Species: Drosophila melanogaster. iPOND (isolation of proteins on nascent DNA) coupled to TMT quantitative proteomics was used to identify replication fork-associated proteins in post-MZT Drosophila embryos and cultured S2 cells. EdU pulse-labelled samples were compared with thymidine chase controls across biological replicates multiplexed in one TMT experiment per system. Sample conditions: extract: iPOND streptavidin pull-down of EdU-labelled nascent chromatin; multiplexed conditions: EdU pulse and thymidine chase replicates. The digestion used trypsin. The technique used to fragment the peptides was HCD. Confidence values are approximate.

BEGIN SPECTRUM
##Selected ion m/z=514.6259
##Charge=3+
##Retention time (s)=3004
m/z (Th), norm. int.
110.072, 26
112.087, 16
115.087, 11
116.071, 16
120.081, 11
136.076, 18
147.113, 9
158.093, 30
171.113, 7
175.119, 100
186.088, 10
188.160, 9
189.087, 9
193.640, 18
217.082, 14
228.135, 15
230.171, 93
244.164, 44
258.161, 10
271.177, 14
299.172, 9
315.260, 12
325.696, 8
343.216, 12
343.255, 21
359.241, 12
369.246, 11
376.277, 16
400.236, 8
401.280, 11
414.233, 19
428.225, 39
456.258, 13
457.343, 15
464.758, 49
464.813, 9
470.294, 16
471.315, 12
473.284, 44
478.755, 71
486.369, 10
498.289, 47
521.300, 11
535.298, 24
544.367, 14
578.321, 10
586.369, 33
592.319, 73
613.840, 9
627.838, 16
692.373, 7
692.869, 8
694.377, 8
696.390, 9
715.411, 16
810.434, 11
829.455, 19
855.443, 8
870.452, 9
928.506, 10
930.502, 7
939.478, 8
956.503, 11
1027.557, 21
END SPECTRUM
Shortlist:
1. (tmt)-REPTNEINALR (secure, 99%)
Formula: C62[13C]4H113N20[15N]O21 | Calculated monoisotopic mass: 1540.8524 Da | Error: +2.2 ppm | Matched intensity: 61% | Cleavages seen: 10 of 10 | Source protein: Cytochrome c oxidase subunit 4 (COX4, Q9VIQ8) | Protein's organism: Drosophila melanogaster
Peak labels:
y(1) 175.12
y(3) 359.24
y(4) 473.28
y(5) 586.37
y(6) 715.41
y(7) 829.46
y(8) 930.50
y(9) 1027.56
b(1)^2 193.64
b(2)^2 258.16
b(5)^2 414.23
b(6) 956.50
b(6)^2 478.76
b(7)^2 535.30
b(8)^2 592.32
b(9)^2 627.84
y(1)-NH3 158.09
y(2)-NH3 271.18
y(4)-NH3 456.26
b(2)-NH3 498.29
b(4)-NH3 696.39
b(5)-NH3 810.43
b(6)-NH3 939.48
a(6) 928.51
internal NA 186.09
internal IN 228.14
internal INA 299.17
immonium R-NH3 112.09
intact tag 230.17